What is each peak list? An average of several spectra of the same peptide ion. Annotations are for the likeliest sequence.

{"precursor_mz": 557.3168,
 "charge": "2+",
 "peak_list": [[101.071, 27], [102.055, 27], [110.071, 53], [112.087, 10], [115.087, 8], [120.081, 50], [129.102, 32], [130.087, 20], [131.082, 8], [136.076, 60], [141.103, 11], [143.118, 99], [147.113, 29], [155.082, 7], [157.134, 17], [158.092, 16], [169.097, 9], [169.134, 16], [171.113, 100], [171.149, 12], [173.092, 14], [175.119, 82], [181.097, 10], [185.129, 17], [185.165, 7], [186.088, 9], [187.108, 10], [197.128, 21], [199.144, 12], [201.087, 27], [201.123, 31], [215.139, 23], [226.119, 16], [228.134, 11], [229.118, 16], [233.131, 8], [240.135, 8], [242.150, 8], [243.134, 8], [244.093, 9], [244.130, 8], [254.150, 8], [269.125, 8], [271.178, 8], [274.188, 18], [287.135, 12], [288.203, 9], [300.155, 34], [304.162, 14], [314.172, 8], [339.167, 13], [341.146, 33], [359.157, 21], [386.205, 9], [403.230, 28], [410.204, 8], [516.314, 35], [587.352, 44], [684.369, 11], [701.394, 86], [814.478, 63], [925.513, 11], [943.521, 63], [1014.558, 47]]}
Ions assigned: 102.055 (imm E) | 112.087 (imm R-NH3) | 143.118 (a2) | 157.134 (int(AL-CO)) | 158.092 (y1-NH3) | 171.113 (b2) | 173.092 (int(AE-CO)) | 175.119 (y1) | 185.129 (int(AL)) | 186.088 (int(NA)) | 201.087 (int(AE)) | 201.123 (int(VE-CO)) | 215.139 (int(EL-CO)) | 228.134 (int(LN)) | 229.118 (int(VE)) | 243.134 (int(EL)) | 287.135 (y2-NH3) | 300.155 (b3) | 304.162 (y2) | 314.172 (int(AEL)) | 386.205 (y3-NH3) | 403.230 (y3) | 516.314 (y4) | 587.352 (y5) | 684.369 (y6-NH3) | 701.394 (y6) | 814.478 (y7) | 925.513 (y8-H2O) | 943.521 (y8) | 1014.558 (y9)
Candidates:
* VAELNALVER (confidence 0.99)
Mods: none
Molecular formula: C48H84N14O16
Theoretical neutral mass: 1112.6190 Da
Backbone bonds with an ion: 9 of 9
From protein: Bifunctional aldehyde-alcohol dehydrogenase AdhE (adhE, P0A9Q7)
Location: 6-15

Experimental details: Source species: Escherichia coli. Fragmentation by HCD.